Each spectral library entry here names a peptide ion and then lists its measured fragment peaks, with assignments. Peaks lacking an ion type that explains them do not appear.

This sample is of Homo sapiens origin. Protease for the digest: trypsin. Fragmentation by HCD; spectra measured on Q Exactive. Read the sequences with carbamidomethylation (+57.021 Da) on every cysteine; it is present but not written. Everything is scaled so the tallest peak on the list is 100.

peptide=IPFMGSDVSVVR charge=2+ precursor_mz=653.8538
104.055	14	M immonium
120.082	56	F immonium
158.094	12	y1-NH3
175.121	28	y1
183.151	96	a2
211.147	88	b2
358.220	12	b3
559.362	18	y5
597.312	80	y11++
674.395	12	y6
761.415	16	y7
818.447	90	y8
949.491	100	y9
1096.561	74	y10
1193.620	9	y11
Chance of being right: 0.99

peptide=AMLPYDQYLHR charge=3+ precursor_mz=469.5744
101.072	28	Q immonium
104.054	22	M immonium
110.073	93	H immonium
136.077	58	Y immonium
175.091	93	a2
175.121	58	y1
203.089	84	b2
312.179	32	y2
376.155	18	int(PYD)
425.259	22	y3
497.742	20	y7++
546.273	100	y8++
588.330	17	y4
716.390	32	y5
831.415	71	y6
994.486	54	y7
Chance of being right: 0.99

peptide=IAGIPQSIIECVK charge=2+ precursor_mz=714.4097
101.072	10	Q immonium
102.056	9	E immonium
129.104	51	y1-H2O
130.088	8	y1-NH3
147.115	18	y1
157.135	8	a2
185.130	22	b2
214.158	5	a3
242.153	76	b3
327.243	42	a4
355.239	5	b4
406.216	5	y3
528.779	5	y9-NH3++
535.261	10	y4
537.294	34	y9++
648.348	12	y5
848.464	19	y7
976.516	5	y8
1073.578	100	y9
Chance of being right: 0.99

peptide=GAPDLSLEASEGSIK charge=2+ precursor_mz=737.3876
129.103	65	y1-H2O
130.088	24	y1-NH3
147.115	49	y1
260.201	20	y2
270.111	29	int(EAS-H2O)
288.121	30	int(EAS)
326.176	35	int(PDL)
401.211	21	int(SLEA)
404.256	19	y4
413.208	28	int(PDLS)
620.332	23	y6
664.346	22	y13-H2O++
673.353	87	y13++
691.369	38	y7
728.864	73	precursor-NH3++
820.417	69	y8
933.496	56	y9
1020.528	100	y10
1133.624	36	y11
1248.632	34	y12
Chance of being right: 0.99